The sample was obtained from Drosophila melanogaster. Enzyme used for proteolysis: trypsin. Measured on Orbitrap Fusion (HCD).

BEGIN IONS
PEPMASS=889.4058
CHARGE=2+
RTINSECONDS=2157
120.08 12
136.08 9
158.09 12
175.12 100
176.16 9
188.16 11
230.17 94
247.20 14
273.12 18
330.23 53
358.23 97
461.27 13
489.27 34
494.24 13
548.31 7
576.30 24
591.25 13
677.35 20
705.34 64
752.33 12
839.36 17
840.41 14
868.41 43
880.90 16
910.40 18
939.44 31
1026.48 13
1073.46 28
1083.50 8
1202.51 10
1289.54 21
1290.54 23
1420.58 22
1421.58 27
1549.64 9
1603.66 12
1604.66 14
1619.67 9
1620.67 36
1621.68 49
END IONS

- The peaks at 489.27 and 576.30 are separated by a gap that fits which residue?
  Here the gap is 87.03, a match for serine (S) with its residue mass of 87.03.

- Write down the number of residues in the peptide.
  Length: 14 residues.

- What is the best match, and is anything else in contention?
  [+229.1629]-QMSEYASGSNGFDR
ID confidence: 0.99

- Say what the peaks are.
  120.08,imm F
136.08,imm Y
158.09,y1-NH3
175.12,y1
230.17,tag ion
273.12,y2-NH3
330.23,a1
358.23,b1
461.27,a2
489.27,b2
494.24,y4
548.31,a3
576.30,b3
591.25,y5-NH3
677.35,a4
705.34,b4
752.33,y7
839.36,y8
840.41,a5
868.41,b5
880.90,precursor-NH3++
910.40,y9
939.44,b6
1026.48,b7
1073.46,y10
1083.50,b8
1202.51,y11
1289.54,y12
1290.54,y12 isotope
1420.58,y13
1421.58,y13 isotope